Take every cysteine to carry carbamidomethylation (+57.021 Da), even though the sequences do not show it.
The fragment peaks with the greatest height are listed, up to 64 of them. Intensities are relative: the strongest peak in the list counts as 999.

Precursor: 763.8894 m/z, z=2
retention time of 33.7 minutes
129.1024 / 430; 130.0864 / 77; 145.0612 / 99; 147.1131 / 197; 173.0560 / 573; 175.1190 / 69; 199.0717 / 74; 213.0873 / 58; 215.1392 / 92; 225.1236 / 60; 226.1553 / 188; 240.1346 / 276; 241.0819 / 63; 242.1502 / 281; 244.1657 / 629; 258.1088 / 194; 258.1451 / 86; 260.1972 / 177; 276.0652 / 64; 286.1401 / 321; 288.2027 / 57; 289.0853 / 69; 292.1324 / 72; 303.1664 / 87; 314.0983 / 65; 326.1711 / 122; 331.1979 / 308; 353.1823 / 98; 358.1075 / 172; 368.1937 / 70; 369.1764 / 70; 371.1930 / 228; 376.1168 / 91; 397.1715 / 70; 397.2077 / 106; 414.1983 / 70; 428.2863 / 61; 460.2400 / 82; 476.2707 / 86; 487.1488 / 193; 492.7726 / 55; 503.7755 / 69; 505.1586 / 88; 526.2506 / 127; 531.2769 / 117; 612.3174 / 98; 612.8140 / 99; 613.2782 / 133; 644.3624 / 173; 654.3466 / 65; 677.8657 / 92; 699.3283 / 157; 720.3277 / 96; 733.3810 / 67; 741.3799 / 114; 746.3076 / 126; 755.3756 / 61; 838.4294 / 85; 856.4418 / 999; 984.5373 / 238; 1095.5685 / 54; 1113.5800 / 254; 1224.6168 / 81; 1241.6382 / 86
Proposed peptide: [+43.0058]-ELQEKPDLAESPK 0.99
Molecular formula: C65H107N17O25
Monoisotopic mass: 1525.7624 Da
Intensity explained: 71%
Backbone bonds with an ion: 11 of 12
Measured neutral mass: 1525.764 Da
Order not fixed by the main ion series: P6-D7
Assignments:
m/z 129.1024: y1-H2O
m/z 130.0864: y1-NH3
m/z 145.0612: a1
m/z 147.1131: y1
m/z 173.0560: b1
m/z 213.0873: internal-PD
m/z 226.1553: y2-H2O
m/z 242.1502: internal-LQ
m/z 244.1657: y2
m/z 258.1088: internal-QE
m/z 258.1451: a2
m/z 286.1401: b2
m/z 326.1711: internal-PDL
m/z 331.1979: y3
m/z 371.1930: y7-H2O^2
m/z 397.1715: b3-NH3
m/z 397.2077: internal-PDLA
m/z 414.1983: b3
m/z 460.2400: y4
m/z 492.7726: y9^2
m/z 526.2506: internal-PDLAE
m/z 531.2769: y5
m/z 612.3174: y11-H2O^2
m/z 612.8140: y11-NH3^2
m/z 644.3624: y6
m/z 677.8657: y12^2
m/z 741.3799: y7-H2O
m/z 755.3756: prec-NH3^2
m/z 838.4294: y8-H2O
m/z 856.4418: y8
m/z 984.5373: y9
m/z 1095.5685: y10-H2O
m/z 1113.5800: y10
m/z 1224.6168: y11-NH3
m/z 1241.6382: y11

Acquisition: This sample is of Homo sapiens origin. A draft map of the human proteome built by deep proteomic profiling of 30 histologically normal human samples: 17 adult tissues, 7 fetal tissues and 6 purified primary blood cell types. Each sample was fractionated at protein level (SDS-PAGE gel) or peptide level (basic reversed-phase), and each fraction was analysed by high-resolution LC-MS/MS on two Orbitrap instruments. Sample details: clinical group: histologically normal; time: adult; material: CD4+ T cells; extract: basic reversed-phase peptide fractionation; method: basic reversed-phase fractionation, LTQ Orbitrap Elite; fraction: 06. Fragmentation: HCD.